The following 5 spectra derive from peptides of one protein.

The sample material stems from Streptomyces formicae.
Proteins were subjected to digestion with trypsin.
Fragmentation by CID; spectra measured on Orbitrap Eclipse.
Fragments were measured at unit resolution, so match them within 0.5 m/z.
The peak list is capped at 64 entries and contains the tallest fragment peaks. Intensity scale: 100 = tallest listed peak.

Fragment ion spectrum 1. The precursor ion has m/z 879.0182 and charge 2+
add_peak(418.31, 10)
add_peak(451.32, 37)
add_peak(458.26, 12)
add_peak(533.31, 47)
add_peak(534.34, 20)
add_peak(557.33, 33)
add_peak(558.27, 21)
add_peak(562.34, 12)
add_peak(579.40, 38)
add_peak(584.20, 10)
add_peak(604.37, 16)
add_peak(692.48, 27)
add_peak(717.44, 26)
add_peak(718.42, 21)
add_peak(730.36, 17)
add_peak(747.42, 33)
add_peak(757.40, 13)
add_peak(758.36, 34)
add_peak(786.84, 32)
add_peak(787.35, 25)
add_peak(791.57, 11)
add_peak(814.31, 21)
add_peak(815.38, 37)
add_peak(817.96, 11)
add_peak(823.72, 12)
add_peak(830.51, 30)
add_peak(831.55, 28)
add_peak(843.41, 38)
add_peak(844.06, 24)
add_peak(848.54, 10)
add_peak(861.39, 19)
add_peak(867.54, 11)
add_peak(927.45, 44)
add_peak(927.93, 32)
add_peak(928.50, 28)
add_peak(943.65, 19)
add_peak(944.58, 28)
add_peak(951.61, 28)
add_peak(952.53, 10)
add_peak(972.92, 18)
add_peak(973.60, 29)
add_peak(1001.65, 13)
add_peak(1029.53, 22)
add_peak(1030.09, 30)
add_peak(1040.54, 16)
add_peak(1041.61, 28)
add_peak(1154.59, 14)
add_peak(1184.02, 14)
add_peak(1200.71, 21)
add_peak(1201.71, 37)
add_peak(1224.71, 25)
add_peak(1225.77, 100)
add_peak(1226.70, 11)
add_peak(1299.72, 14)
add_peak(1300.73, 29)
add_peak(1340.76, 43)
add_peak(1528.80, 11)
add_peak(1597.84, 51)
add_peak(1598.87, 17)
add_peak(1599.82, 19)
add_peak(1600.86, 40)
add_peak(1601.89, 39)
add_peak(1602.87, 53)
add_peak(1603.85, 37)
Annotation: y3 +PWR (458.26) | y4 +V (557.33) | y6 +AE (757.40) | y7 +G (814.31) | y8 +L (927.45) | y9 +I (1040.54) | y11 +AL (1224.71) | b1 +(tmtpro)-L (418.31) | b2 +D (533.31) | b3 +A (604.37) | b4 +L (717.44) | b5 +I (830.51) | b6 +L (943.65) | b9 +GAE (1200.71) | b10 +V (1299.72) | b2 isotope (534.34)
Proposed sequence: (tmtpro)-LDALILGAEVPWR 99%

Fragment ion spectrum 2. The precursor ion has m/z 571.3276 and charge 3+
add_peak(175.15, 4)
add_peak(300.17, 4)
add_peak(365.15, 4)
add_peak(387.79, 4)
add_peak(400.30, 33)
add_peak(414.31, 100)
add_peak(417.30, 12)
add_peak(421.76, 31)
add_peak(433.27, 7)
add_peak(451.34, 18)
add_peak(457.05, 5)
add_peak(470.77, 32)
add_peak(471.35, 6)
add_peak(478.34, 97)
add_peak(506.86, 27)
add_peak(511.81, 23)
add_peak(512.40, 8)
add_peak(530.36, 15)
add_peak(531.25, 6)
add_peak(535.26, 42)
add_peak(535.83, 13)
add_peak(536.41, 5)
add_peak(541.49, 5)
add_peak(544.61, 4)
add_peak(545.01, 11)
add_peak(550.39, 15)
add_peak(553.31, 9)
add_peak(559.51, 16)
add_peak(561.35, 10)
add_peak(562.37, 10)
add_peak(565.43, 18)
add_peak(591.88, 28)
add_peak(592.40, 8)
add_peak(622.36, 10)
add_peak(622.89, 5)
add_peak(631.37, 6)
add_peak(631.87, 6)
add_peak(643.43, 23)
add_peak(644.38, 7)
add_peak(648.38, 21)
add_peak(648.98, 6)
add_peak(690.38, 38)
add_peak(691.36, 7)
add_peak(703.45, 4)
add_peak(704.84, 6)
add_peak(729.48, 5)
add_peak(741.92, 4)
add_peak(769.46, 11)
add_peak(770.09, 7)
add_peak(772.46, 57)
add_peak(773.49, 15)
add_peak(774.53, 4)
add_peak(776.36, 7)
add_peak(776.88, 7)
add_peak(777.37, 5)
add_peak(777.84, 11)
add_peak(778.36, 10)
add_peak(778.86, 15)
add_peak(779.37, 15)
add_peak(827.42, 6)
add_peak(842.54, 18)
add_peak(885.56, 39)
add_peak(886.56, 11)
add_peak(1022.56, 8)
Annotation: y1 +R (175.15) | y3 +LE (417.30) | y4 +L (530.36) | y5 +L (643.43) | y6 +E (772.46) | y7 +L (885.56) | y8 +H (1022.56) | y8^2 (511.81) | b1 +(tmtpro)-Q (433.27) | b2 +Q (561.35) | b3 +E (690.38) | b4 +H (827.42) | b4^2 (414.31) | b5^2 +L (470.77) | b6^2 +E (535.26) | b7^2 +L (591.88) | b8^2 +L (648.38) | b9^2 +L (704.84) | b10^2 +E (769.46) | y10-H2O^2 (631.37) | prec-H2O^3 (565.43) | y4 isotope (531.25) | y5 isotope (644.38) | b3 isotope (691.36) | y6 isotope (773.49) | y7 isotope (886.56)
Proposed sequence: (tmtpro)-QQEHLELLLER 99%

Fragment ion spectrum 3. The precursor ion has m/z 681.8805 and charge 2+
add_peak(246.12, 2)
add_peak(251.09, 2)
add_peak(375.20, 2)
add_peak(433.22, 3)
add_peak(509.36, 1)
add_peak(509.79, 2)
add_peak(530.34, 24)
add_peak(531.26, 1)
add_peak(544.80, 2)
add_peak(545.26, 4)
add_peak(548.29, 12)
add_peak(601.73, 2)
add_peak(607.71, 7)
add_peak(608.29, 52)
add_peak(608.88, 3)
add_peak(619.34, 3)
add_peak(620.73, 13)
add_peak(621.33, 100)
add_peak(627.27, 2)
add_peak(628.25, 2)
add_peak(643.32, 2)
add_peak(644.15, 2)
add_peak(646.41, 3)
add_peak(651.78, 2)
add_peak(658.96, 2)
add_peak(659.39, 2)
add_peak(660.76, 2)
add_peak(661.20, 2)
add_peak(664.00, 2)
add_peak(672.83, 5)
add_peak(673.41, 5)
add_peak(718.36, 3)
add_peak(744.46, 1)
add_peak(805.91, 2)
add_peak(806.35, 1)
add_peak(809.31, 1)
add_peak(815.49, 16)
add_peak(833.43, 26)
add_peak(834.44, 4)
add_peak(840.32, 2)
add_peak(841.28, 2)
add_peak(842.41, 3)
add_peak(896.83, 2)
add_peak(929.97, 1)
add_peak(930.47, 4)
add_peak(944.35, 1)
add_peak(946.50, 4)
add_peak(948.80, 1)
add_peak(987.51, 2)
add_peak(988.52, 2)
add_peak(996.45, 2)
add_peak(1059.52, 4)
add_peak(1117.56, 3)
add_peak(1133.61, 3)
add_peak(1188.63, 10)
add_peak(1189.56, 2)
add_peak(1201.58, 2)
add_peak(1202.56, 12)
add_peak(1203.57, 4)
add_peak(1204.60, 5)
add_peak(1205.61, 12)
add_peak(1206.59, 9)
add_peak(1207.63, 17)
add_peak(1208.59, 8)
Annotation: y4 (530.34) | y7 +AVD (815.49) | y8 +D (930.47) | b1 +(tmtpro)-Q (433.22) | b2 +D (548.29) | b3 +A (619.34) | b4 +V (718.36) | b5 +D (833.43) | b6 +L (946.50) | b7 +I (1059.52) | b8 +E (1188.63) | y5-H2O (627.27) | prec-H2O^2 (672.83) | b5 isotope (834.44) | b8 isotope (1189.56)
Proposed sequence: (tmtpro)-QDAVDLIER 99%

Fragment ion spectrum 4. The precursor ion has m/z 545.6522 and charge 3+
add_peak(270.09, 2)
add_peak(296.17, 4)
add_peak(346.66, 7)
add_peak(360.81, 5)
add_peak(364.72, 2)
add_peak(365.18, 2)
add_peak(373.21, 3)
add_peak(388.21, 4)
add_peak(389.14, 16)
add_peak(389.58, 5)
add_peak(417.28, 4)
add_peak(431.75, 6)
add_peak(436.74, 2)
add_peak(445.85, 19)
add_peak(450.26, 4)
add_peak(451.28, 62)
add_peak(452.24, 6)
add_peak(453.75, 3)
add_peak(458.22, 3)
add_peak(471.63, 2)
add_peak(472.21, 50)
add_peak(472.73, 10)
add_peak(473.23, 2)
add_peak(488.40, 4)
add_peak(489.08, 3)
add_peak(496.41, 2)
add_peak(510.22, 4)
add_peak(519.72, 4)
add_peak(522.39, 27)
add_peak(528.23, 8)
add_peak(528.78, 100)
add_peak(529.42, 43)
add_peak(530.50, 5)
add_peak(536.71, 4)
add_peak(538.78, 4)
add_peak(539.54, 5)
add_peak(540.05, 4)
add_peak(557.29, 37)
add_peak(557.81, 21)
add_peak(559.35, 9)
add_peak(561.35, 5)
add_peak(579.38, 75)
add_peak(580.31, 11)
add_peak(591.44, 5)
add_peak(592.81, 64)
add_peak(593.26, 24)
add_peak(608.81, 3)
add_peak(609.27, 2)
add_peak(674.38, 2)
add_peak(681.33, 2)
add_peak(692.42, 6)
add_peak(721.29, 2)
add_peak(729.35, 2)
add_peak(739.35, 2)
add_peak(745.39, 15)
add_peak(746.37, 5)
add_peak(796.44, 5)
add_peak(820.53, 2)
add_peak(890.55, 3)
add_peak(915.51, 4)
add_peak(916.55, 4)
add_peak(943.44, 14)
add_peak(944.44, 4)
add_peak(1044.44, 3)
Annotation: y1 +K(tmtpro) (451.28) | y2 +A (522.39) | y3 +G (579.38) | y4 +L (692.42) | y4^2 (346.66) | b3 +(tmtpro)-TFQ (681.33) | b4 +D (796.44) | b5 +F (943.44) | b5^2 (472.21) | b6^2 +L (528.78) | b7^2 +G (557.29) | b8^2 +A (592.81) | y3-H2O (561.35) | y1 isotope (452.24) | y3 isotope (580.31) | b5 isotope (944.44)
Proposed sequence: (tmtpro)-TFQDFLGAK(tmtpro) 99%

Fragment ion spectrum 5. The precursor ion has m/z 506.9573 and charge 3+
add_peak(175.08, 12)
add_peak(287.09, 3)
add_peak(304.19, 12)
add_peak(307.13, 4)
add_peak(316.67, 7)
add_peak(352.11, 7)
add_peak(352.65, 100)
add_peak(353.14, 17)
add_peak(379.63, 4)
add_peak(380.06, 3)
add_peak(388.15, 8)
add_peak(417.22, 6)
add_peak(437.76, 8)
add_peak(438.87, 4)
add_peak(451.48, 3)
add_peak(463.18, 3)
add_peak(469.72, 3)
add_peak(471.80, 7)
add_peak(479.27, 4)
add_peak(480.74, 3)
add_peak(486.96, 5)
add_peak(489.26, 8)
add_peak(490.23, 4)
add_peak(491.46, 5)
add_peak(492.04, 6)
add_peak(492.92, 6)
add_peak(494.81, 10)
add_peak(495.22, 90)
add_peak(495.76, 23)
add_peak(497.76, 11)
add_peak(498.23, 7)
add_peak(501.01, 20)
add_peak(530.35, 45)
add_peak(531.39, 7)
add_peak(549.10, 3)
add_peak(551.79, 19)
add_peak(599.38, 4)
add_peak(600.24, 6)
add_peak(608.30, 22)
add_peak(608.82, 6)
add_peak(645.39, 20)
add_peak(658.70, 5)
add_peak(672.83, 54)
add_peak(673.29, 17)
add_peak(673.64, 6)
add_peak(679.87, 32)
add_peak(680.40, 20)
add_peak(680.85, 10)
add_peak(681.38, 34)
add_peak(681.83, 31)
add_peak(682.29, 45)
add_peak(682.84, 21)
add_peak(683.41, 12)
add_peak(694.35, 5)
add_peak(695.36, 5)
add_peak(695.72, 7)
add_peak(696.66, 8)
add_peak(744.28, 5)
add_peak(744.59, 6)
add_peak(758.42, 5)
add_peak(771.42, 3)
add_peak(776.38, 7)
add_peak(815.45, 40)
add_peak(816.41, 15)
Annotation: y1 +R (175.08) | y2 +E (304.19) | y3 +I (417.22) | y4 +L (530.35) | y5 +D (645.39) | y7 +AV (815.45) | b3^2 +(tmtpro)-RQD (352.65) | b5^2 +AV (437.76) | b6^2 +D (495.22) | b7^2 +L (551.79) | b8^2 +I (608.30) | b9^2 +E (672.83) | b4-NH3 (758.42) | prec-H2O^3 (501.01) | y4 isotope (531.39) | y7 isotope (816.41)
Proposed sequence: (tmtpro)-RQDAVDLIER 99%

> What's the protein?
NACHT domain-containing protein (KY5_6371, A0A291QI41).

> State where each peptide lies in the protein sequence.
QQEHLELLLER (181-191), RQDAVDLIER (555-564), QDAVDLIER (556-564), TFQDFLGAK (606-614), LDALILGAEVPWR (908-920).

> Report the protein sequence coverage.
In residues: 43 of 1079, or 4%.